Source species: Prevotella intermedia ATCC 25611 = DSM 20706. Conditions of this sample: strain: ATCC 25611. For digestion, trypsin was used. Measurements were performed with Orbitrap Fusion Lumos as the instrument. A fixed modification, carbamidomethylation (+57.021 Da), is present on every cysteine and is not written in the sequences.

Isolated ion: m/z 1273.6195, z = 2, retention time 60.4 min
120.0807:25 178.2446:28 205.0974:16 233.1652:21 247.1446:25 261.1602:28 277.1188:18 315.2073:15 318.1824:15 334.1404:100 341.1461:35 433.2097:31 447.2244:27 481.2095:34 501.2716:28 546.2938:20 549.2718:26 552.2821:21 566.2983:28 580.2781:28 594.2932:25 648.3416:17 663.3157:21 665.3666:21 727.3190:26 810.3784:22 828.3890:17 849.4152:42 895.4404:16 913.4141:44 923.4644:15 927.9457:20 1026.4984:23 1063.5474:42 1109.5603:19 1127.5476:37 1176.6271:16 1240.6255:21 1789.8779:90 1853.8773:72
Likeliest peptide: LFGEFVPGADSWLTLSVM(+15.99)NTSMK (prob. 98%)
Elemental formula: C115H176N26O35S2 | Calculated mass: 2545.2233 Da | Matched intensity: 71% | Precursor neutral mass: 2545.224 Da
Fragment assignments: 120.0807: F immonium; 233.1652: a2; 261.1602: b2; 318.1824: b3; 334.1404: internal FGE; 341.1461: internal PGAD; 433.2097: internal GEFV; 447.2244: b4; 481.2095: internal FGEF; 566.2983: a5; 580.2781: y5; 594.2932: b5; 663.3157: y6-CH4SO; 727.3190: y6; 849.4152: y8-CH4SO; 913.4141: y8; 1026.4984: y9; 1063.5474: y10-CH4SO; 1127.5476: y10; 1176.6271: y11-CH4SO; 1240.6255: y11; 1789.8779: y17-CH4SO; 1853.8773: y17